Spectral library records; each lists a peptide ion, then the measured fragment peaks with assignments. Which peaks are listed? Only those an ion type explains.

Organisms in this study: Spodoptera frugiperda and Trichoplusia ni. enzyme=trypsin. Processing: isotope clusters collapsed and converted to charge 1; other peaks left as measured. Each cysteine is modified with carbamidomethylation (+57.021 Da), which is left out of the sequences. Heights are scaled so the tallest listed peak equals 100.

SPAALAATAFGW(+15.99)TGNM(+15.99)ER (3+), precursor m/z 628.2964
120.081	49	imm(F)
157.097	6	a2
175.119	6	y1
185.092	8	b2
238.119	3	b3-H2O
240.134	8	int PAA
256.129	10	b3
256.163	3	int AAL
260.103	6	int GW(+15.99)
299.171	2	a4
304.163	2	y2
327.166	16	b4
362.155	2	y6++
412.254	5	a5
422.245	2	b5-H2O
424.256	7	int PAALA
440.250	10	b5
493.280	5	b6-H2O
501.238	4	y4-CH4SO
511.287	17	b6
556.233	3	y9-H2O++
558.264	27	y5-CH4SO
564.315	2	b7-H2O
565.241	5	y4
582.326	13	b7
622.261	42	y5
659.309	24	y6-CH4SO
665.362	45	b8-H2O
683.371	10	b8
723.310	46	y6
736.399	27	b9-H2O
754.408	13	b9
861.389	6	y7-CH4SO
907.374	100	y7-H2O
918.409	21	y8-CH4SO
925.388	14	y7
964.393	23	y8-H2O
982.404	27	y8
1065.469	7	y9-CH4SO
1111.461	5	y9-H2O
1129.476	5	y9
1200.509	2	y10
Confidence: highly likely